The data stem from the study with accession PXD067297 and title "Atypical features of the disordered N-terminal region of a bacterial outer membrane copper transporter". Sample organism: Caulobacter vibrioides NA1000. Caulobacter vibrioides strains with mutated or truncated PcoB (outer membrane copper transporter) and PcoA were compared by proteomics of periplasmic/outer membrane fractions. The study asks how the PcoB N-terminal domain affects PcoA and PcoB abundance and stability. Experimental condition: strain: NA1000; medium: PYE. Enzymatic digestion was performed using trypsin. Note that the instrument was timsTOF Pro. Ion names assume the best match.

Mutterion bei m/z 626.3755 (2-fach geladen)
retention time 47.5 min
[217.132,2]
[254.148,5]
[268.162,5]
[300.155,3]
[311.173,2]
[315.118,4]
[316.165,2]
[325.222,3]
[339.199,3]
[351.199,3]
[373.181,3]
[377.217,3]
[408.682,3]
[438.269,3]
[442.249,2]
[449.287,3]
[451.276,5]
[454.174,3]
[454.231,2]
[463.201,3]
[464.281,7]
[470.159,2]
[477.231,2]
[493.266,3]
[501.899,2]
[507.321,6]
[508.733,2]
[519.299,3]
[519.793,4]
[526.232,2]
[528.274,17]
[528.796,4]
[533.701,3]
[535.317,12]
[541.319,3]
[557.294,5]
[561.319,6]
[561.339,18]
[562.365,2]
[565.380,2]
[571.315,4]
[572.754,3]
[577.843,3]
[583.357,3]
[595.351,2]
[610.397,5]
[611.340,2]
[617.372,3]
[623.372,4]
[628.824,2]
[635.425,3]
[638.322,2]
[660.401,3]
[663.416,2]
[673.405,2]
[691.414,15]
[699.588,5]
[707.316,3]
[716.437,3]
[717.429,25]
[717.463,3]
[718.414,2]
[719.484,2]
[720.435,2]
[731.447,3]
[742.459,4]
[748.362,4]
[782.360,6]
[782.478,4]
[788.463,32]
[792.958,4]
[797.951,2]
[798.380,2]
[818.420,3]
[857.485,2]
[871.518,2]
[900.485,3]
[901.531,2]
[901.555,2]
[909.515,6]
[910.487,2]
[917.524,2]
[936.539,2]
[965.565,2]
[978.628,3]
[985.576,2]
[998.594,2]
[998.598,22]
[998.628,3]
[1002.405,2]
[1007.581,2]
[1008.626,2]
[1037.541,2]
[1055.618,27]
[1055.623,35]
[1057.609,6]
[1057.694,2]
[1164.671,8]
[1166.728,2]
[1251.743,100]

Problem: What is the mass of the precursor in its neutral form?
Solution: With 1.00728 as the proton mass, (m/z − 1.00728) × 2 = 1250.736 Da.

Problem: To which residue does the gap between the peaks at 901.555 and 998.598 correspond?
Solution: Here the gap is 97.043, a match for proline (P) with its residue mass of 97.053.

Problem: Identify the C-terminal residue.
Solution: K, that is, lysine.

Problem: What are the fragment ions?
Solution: y5 at 561.339; y6 +V at 660.401; y7 +G at 717.429; y9 +LA at 901.555; y9²⁺ at 451.276; y10 +P at 998.598; y11 +G at 1055.623; y12²⁺ +V at 577.843; b3 +PVG at 254.148; b4 +P at 351.199; b5 +L at 464.281; b6 +A at 535.317; b8 +GV at 691.414; b9 +P at 788.463; y11-NH3²⁺ at 519.793; b8-H2O at 673.405; b10-H2O at 917.524; a8 at 663.416; precursor-H2O²⁺ at 617.372; precursor at 1251.743; internal-GPL at 268.162; internal-PFA at 316.165; internal-GPLA at 339.199; internal-PLAGV at 438.269

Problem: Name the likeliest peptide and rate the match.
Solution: PVGPLAGVPFAVK
How sure: 99%

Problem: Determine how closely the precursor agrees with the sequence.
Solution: The deviation from the calculated m/z of 626.3766 is -1.8 ppm.

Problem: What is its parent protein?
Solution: AtzE family amidohydrolase (CCNA_02696, A0A0H3CAH9), residues 65 to 77.

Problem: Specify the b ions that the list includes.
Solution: b3, b4, b5, b6, b8 and b9.

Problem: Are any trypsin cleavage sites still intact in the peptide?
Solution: It has none.